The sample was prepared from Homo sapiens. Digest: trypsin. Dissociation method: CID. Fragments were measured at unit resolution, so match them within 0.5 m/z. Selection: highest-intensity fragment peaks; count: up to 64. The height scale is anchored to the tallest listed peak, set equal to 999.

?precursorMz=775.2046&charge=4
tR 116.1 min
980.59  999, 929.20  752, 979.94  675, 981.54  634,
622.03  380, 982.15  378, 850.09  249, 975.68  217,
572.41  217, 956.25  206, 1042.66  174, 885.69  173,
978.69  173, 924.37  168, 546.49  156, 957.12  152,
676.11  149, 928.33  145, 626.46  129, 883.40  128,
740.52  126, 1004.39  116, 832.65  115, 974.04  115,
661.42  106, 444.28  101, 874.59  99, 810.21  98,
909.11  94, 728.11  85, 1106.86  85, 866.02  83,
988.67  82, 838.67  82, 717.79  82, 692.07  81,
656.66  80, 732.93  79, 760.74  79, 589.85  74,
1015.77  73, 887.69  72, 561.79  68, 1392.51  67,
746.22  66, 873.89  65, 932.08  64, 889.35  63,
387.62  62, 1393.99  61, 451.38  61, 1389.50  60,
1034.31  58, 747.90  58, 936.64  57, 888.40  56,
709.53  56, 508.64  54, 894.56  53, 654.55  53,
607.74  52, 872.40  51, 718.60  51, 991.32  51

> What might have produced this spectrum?
[TMTpro]-EK[TMTpro]QQEVEAITLELEELK[TMTpro]R
Conf.: confident, 99%

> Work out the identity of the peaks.
m/z 978.69: y5
m/z 924.37: y13(2+)
m/z 546.49: y6(2+)
m/z 676.11: b6(2+)
m/z 626.46: b5(2+)
m/z 740.52: b7(2+)
m/z 1004.39: b12(2+)
m/z 832.65: b9(2+)
m/z 810.21: y11(2+)
m/z 988.67: y14(2+)
m/z 838.67: a2
m/z 717.79: y9(2+)
m/z 561.79: b4(2+)

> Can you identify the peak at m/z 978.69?
For m/z 978.69, the assignment is y5: the last 5 residues (EELKR), charge 1+.

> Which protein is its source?
Structural maintenance of chromosomes protein 2 (SMC2, O95347), residues 814 to 831.